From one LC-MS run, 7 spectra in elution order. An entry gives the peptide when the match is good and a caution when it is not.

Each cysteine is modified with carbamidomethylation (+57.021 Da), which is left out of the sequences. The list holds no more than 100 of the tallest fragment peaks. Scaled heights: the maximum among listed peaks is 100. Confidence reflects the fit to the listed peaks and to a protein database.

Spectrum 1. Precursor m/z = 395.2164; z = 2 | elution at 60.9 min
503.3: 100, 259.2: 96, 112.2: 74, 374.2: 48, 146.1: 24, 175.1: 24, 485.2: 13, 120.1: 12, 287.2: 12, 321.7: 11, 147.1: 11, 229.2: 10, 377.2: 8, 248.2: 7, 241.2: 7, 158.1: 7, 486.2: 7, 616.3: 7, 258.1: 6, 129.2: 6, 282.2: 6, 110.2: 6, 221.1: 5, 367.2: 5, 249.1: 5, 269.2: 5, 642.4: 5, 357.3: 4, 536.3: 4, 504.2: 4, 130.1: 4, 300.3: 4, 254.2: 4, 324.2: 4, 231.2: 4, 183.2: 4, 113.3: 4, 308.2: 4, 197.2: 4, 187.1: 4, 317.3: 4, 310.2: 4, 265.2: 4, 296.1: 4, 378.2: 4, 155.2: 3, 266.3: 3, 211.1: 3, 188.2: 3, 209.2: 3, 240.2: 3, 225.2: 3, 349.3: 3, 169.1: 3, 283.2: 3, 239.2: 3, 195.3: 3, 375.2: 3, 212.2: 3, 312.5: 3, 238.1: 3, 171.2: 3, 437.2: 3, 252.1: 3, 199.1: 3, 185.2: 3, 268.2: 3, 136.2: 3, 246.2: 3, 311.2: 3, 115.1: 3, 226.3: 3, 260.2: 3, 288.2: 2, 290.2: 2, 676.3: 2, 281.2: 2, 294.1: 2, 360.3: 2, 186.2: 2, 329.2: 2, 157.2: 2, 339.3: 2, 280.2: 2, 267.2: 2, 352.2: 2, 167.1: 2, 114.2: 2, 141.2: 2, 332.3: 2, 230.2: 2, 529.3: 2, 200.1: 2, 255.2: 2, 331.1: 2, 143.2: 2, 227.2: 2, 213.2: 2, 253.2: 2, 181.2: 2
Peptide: [+26.0157]-FLEGAAR [fair]
What each peak is: 120.1 -> immonium F; 146.1 -> a1; 175.1 -> y1; 229.2 -> y2-NH3; 246.2 -> y2; 259.2 -> a2; 269.2 -> b2-H2O; 287.2 -> b2; 374.2 -> y4; 375.2 -> y4 isotope; 485.2 -> y5-H2O; 503.3 -> y5; 504.2 -> y5 isotope; 616.3 -> y6

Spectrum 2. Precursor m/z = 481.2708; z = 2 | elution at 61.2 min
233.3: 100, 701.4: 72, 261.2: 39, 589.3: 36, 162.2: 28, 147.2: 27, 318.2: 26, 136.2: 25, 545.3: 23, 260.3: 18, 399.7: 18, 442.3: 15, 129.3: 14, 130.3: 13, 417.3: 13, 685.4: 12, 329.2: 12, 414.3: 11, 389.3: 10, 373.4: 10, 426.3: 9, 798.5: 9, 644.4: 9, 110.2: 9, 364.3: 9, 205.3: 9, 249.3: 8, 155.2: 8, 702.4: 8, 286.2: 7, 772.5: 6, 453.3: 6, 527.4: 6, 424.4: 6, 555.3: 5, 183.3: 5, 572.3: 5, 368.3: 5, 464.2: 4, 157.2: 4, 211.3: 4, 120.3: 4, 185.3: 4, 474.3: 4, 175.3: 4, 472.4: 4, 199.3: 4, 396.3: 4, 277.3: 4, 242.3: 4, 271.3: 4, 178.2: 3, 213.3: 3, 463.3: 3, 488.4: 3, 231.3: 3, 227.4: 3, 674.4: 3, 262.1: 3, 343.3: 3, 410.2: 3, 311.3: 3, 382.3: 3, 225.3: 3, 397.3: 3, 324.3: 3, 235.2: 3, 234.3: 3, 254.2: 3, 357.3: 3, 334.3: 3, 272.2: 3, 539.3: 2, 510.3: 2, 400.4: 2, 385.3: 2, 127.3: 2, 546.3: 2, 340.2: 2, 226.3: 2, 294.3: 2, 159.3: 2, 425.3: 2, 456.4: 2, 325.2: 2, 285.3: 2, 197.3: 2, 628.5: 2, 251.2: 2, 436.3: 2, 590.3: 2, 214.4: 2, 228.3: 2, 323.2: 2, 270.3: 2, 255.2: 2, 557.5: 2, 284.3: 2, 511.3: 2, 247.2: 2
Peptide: [+26.0157]-YAGVGDIIK [good]
PTMs: an acetaldehyde adduct on the N-terminus
Calculated monoisotopic mass: 960.5280 Da
Cleavages seen: 8 of 8
What each peak is: 136.2 -> immonium Y; 147.2 -> y1; 162.2 -> a1; 233.3 -> a2; 242.3 -> y2-H2O; 260.3 -> y2; 261.2 -> b2; 318.2 -> b3; 373.4 -> y3; 389.3 -> a4; 417.3 -> b4; 456.4 -> b5-H2O; 474.3 -> b5; 488.4 -> y4; 527.4 -> y5-H2O; 545.3 -> y5; 546.3 -> y5 isotope; 589.3 -> b6; 590.3 -> b6 isotope; 644.4 -> y6; 701.4 -> y7; 772.5 -> y8

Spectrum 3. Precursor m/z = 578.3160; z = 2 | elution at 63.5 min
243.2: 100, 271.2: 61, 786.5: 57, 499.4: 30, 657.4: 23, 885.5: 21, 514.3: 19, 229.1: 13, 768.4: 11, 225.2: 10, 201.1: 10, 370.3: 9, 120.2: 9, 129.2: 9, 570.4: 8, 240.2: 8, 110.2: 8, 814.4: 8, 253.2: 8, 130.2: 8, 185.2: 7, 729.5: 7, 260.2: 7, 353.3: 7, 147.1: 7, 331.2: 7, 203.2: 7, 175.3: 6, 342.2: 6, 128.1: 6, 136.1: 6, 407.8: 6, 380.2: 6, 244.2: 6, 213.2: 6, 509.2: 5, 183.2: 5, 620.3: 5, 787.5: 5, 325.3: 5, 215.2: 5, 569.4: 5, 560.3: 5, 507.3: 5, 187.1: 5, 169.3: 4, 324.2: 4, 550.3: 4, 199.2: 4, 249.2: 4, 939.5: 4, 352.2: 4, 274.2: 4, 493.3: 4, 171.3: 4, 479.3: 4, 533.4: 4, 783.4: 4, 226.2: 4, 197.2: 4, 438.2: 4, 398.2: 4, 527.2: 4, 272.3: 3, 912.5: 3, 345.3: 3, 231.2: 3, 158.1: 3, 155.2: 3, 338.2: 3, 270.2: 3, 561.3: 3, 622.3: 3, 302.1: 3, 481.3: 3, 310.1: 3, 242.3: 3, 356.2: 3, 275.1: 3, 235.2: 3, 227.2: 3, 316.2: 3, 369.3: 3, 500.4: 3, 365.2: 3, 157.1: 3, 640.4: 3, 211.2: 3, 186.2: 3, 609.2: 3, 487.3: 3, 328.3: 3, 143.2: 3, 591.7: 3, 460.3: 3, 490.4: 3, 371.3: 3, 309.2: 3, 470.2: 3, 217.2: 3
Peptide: [+42.0106]-DLVESAPAALK [fair]
What each peak is: 129.2 -> y1-H2O; 147.1 -> y1; 158.1 -> b1; 243.2 -> a2; 253.2 -> b2-H2O; 260.2 -> y2; 271.2 -> b2; 331.2 -> y3; 342.2 -> a3; 352.2 -> b3-H2O; 370.3 -> b3; 371.3 -> b3 isotope; 481.3 -> b4-H2O; 499.4 -> y5; 500.4 -> y5 isotope; 570.4 -> y6; 657.4 -> y7; 768.4 -> y8-H2O; 786.5 -> y8; 787.5 -> y8 isotope; 885.5 -> y9

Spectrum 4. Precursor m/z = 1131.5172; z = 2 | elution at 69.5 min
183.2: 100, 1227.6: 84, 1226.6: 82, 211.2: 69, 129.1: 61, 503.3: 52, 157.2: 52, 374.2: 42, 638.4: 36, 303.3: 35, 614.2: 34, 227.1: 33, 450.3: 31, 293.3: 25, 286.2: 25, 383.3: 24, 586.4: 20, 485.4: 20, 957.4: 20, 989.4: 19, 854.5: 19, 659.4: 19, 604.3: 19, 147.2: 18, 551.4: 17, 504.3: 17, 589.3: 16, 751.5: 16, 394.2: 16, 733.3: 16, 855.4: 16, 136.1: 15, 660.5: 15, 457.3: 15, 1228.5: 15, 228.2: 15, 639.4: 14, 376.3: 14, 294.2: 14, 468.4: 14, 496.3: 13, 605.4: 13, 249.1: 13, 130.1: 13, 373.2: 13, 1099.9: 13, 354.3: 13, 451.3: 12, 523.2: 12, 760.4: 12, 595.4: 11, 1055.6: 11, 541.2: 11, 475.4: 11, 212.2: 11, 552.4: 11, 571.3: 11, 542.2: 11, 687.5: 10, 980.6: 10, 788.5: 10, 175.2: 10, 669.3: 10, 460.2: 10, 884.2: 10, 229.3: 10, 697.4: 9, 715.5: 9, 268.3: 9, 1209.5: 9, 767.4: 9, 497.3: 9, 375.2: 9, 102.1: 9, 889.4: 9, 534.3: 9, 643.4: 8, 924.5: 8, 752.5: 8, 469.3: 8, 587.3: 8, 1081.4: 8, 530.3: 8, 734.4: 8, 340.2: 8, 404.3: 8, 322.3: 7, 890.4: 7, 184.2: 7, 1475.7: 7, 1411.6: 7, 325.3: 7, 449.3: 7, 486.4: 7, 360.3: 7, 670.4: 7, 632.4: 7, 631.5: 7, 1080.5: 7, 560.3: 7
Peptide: GVEPIYETM[+15.9949]PGW[+31.9898]SESTFGVK [good]
PTMs: oxidation on M9 and dioxidation on W12
Elemental formula: C101H148N22O35S
Calculated monoisotopic mass: 2261.0198 Da
Cleavages seen: 15 of 19
What each peak is: 129.1 -> a2; 136.1 -> immonium Y; 147.2 -> y1; 157.2 -> b2; 286.2 -> b3; 303.3 -> y3; 383.3 -> b4; 450.3 -> y4; 451.3 -> y4 isotope; 468.4 -> a5; 496.3 -> b5; 534.3 -> y5-NH3; 551.4 -> y5; 614.2 -> y11 2+; 631.5 -> a6; 638.4 -> y6; 639.4 -> y6 isotope; 659.4 -> b6; 687.5 -> y12 2+; 760.4 -> a7; 767.4 -> y7; 788.5 -> b7; 854.5 -> y8; 889.4 -> b8; 1055.6 -> y9-NH3; 1226.6 -> y11

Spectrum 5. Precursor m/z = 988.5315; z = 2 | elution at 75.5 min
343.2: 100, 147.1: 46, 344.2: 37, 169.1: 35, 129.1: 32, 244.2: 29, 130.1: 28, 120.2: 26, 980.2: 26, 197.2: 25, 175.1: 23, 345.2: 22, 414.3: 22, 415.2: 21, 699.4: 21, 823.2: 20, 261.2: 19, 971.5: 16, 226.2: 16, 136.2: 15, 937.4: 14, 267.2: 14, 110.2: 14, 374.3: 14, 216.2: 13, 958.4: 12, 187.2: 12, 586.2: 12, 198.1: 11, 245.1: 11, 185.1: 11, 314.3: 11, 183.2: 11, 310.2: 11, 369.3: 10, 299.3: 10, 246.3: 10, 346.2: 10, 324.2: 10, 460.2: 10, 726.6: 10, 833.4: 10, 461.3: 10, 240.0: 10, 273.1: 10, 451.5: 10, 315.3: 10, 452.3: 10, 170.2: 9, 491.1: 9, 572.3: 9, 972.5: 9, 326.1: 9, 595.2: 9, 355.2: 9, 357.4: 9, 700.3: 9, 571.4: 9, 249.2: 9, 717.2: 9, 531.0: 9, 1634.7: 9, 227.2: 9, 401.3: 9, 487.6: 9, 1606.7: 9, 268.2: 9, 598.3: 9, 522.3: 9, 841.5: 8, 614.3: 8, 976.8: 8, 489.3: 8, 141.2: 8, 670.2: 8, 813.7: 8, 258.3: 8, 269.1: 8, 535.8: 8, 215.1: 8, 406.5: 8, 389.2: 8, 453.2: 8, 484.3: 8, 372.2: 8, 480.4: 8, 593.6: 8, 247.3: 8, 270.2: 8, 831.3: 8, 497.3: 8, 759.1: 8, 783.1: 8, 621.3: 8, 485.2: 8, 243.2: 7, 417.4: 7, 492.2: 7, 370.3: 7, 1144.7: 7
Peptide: ESDR[+0.9840]PIIFLAGGTGFAPVK [speculative]; else ESDRPIIFLAGGTGFAPVK picked at isotope +1 [speculative]
What each peak is (first sequence): 120.2 -> immonium F; 129.1 -> y1-H2O; 147.1 -> y1; 326.1 -> y3-NH3; 343.2 -> y3; 414.3 -> y4; 417.4 -> y9 2+; 489.3 -> b4; 586.2 -> b5; 699.4 -> b6; 700.3 -> b6 isotope; 823.2 -> y16 2+; 833.4 -> y9

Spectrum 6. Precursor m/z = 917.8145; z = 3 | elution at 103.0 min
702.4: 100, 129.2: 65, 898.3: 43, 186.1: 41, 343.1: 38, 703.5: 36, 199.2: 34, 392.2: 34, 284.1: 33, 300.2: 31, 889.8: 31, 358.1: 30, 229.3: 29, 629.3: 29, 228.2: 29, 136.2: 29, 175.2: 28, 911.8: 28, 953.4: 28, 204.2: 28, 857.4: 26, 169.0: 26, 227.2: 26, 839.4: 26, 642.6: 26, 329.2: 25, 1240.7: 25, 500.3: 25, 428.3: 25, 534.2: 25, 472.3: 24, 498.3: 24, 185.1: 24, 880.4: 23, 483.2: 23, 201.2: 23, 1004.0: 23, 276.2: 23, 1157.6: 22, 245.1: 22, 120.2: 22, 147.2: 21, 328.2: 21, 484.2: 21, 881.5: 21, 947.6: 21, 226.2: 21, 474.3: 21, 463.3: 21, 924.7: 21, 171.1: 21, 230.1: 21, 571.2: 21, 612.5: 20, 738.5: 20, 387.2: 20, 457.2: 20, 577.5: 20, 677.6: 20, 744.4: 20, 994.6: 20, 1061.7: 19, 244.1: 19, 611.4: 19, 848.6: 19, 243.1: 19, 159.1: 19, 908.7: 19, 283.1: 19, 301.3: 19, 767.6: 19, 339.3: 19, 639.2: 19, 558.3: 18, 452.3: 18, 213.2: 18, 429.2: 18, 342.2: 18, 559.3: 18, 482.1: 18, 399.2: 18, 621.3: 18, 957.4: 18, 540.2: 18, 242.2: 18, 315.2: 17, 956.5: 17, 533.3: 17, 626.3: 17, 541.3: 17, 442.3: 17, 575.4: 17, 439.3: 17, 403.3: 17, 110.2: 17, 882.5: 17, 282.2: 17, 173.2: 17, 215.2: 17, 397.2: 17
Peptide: GKNSLEDLVVNDILSSLNHPAAASTGK picked at isotope +1 [firm]
PTMs: none
Elemental formula: C117H196N34O42
Calculated monoisotopic mass: 2749.4246 Da
Cleavages seen: 19 of 26
What each peak is: 110.2 -> immonium H; 129.2 -> y1-H2O; 147.2 -> y1; 169.0 -> b2-NH3; 186.1 -> b2; 204.2 -> y2; 282.2 -> b3-H2O; 283.1 -> b3-NH3; 300.2 -> b3; 315.2 -> b6 2+; 387.2 -> b4; 392.2 -> y4; 463.3 -> y5; 472.3 -> a5; 500.3 -> b5; 534.2 -> y6; 577.5 -> y12 2+; 621.3 -> y13 2+; 629.3 -> b6; 677.6 -> y14 2+; 702.4 -> y8; 703.5 -> y8 isotope; 744.4 -> b7; 839.4 -> y9 or b8-H2O; 848.6 -> y17 2+; 857.4 -> b8; 898.3 -> y18 2+; 947.6 -> y19 2+ or b18-H2O 2+; 953.4 -> y10; 956.5 -> b9 or b18 2+; 1004.0 -> y20 2+; 1061.7 -> y21 2+; 1240.7 -> y13

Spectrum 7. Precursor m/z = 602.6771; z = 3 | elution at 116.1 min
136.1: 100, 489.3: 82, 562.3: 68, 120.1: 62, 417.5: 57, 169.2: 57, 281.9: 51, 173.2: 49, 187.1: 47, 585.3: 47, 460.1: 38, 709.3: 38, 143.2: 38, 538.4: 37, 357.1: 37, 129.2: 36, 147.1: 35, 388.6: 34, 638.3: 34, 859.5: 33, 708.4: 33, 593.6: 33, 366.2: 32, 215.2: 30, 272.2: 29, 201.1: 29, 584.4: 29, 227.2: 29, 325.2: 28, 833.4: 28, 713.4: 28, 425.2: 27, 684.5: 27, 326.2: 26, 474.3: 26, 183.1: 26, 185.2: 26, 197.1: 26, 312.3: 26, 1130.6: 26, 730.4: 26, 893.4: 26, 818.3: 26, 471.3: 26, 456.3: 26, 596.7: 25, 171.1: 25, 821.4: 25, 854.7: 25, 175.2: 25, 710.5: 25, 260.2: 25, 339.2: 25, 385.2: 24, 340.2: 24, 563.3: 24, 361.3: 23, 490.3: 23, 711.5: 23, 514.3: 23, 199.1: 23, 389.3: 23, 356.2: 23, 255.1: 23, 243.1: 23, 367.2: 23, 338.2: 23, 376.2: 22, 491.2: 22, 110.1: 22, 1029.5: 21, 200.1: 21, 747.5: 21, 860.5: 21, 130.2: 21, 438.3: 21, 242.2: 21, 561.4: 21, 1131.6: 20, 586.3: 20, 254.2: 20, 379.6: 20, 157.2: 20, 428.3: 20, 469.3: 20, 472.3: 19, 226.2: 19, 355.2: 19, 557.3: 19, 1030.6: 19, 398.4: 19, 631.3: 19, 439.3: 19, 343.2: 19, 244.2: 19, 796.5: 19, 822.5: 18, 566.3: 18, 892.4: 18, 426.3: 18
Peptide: SLRAGKAN[+0.9840]IGDSYVILK [tentative]; else SLRAGKANIGDSYVILK picked at isotope +1 [speculative]; else PVDLHITGLEQLGATIK picked at isotope +1 [speculative]
What each peak is (first sequence): 129.2 -> y1-H2O; 136.1 -> immonium Y; 147.1 -> y1; 173.2 -> a2; 183.1 -> b2-H2O; 187.1 -> y3 2+; 201.1 -> b2; 242.2 -> y2-H2O; 243.1 -> b5 2+ or y2-NH3; 260.2 -> y2; 357.1 -> b3; 428.3 -> b4; 562.3 -> y10 2+; 684.5 -> b7

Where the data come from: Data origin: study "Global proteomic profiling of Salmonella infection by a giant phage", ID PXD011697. The sample derives from Salmonella phage SPN3US. Conditions of this sample: material: cells; medium: M9CA medium with glucose. The digesting enzyme was trypsin. Which instrument? Orbitrap Fusion Lumos. Fragment tolerance: 0.5 m/z.